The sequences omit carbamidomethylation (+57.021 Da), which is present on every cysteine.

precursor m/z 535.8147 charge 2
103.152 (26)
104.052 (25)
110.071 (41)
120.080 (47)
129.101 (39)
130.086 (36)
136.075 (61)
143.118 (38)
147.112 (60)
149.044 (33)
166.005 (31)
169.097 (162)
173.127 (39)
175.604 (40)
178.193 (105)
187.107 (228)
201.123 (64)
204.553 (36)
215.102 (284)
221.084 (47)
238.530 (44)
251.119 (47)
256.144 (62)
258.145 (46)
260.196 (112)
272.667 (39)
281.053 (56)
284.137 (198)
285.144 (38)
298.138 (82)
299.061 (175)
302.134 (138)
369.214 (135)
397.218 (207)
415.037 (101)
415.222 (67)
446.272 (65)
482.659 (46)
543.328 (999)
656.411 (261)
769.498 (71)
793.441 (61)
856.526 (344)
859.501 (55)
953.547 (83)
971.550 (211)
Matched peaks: 147.112 y1 +K | 260.196 y2 +I | 446.272 y3 +W | 543.328 y4 +P | 656.411 y5 +I | 769.498 y6 +L | 856.526 y7 +S | 971.550 y8 +D | 215.102 b2 +VD | 302.134 b3 +S | 129.101 y1-H2O | 130.086 y1-NH3 | 953.547 y8-H2O | 187.107 a2 | 173.127 internal-SL-CO | 201.123 internal-SL | 256.144 internal-PW-CO | 284.137 internal-PW
Likeliest peptide: VDSLIPWIK
How sure: 0.99
Error: -2.2 ppm
Intensity explained: 64%
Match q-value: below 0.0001

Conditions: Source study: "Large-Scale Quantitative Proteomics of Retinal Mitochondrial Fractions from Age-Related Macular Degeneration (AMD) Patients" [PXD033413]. The sample was prepared from Homo sapiens. Experimental condition: material: retinal pigment epithelium, organelle-enriched fraction; clinical group: early AMD (Minnesota Grading System stage 2). The protease used was trypsin. Instrument of acquisition: Orbitrap Fusion Lumos.